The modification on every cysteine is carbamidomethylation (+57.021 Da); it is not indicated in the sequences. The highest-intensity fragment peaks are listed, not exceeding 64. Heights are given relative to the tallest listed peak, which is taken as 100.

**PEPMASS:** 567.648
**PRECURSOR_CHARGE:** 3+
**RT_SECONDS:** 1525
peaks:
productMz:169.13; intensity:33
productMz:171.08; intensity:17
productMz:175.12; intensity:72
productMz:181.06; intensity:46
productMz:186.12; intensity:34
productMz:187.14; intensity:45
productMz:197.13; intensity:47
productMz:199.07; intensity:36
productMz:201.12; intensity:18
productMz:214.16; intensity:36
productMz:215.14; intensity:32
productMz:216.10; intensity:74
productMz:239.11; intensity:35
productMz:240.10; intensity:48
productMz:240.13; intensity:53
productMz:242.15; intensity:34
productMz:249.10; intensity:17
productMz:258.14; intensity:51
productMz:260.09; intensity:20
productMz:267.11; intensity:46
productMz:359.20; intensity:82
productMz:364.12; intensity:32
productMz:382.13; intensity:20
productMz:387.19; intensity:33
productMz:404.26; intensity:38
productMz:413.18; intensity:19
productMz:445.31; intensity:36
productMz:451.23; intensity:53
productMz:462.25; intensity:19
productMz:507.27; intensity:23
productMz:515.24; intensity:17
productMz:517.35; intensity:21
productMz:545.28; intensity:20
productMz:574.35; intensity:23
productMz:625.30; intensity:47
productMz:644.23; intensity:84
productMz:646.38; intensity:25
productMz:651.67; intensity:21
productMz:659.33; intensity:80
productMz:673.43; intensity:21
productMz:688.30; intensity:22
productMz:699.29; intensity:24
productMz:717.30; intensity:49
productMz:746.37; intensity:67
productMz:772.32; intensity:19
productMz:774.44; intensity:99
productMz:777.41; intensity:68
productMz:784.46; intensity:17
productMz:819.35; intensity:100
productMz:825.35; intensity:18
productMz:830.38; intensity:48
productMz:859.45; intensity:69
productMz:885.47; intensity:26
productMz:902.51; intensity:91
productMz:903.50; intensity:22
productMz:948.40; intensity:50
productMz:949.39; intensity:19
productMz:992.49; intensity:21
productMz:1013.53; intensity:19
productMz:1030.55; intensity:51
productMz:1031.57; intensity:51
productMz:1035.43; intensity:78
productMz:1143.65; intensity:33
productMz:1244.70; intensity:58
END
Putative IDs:
1) SQQITLQQQEITRK [very high, 99%]
Modified residues: none
Chemical formula: C71H125N23O25
Monoisotopic mass: 1699.9217 Da
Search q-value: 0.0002
Neutral mass: 1699.922 Da
Fragment ions: 199.07: b2-NH3, 216.10: b2, 404.26: y3, 507.27: y8-NH3^2, 517.35: y4, 646.38: y5, 774.44: y6, 885.47: y7-NH3, 902.51: y7, 1013.53: y8-NH3, 1030.55: y8, 1143.65: y9, 1244.70: y10
Apparently also in the isolation window: KEADDGTLAQVELGKK [z=3] - 258.14: b2, 445.31: y4, 574.35: y5, 673.43: y6, 717.30: b7, 830.38: b8

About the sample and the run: Experimental condition: organism: Carassius carassius. The peptides result from digestion with trypsin. For these measurements the instrument was Q Exactive.